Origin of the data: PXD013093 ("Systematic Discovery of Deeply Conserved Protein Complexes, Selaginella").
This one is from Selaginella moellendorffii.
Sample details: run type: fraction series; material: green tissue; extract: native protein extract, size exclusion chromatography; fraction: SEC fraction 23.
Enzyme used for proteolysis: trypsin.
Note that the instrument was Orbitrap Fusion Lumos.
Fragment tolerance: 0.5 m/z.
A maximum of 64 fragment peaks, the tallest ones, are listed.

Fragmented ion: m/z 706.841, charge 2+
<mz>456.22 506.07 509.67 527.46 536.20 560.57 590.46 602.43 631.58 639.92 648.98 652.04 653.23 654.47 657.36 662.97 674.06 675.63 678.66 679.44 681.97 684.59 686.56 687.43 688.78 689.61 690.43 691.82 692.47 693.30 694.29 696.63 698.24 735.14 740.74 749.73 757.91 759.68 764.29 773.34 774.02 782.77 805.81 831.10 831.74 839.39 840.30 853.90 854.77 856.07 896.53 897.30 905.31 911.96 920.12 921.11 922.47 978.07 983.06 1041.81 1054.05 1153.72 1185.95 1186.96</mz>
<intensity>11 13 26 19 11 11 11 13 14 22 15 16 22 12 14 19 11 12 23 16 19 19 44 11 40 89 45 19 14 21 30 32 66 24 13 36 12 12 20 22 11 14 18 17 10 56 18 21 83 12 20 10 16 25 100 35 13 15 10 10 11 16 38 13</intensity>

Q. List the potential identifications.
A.
1. VQDSSGHAANGELK (confidence 99%)

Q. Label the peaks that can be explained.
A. 631.58 is y6; 657.36 is y13++; 693.30 is b7-H2O; 694.29 is b7-NH3; 698.24 is parent-H2O++; 764.29 is b8-H2O; 839.39 is y8; 840.30 is y8 isotope; 896.53 is y9; 1153.72 is b12; 1185.95 is y12; 1186.96 is y12 isotope

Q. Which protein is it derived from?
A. Laminin G domain-containing protein (SELMODRAFT_448687, D8T9D2), residues 448 to 461; the same sequence is also encoded elsewhere (other genes: 1).

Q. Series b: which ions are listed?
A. b12.

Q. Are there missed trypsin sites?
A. None present.

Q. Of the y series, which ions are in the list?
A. y6, y8, y9, y12 and y13.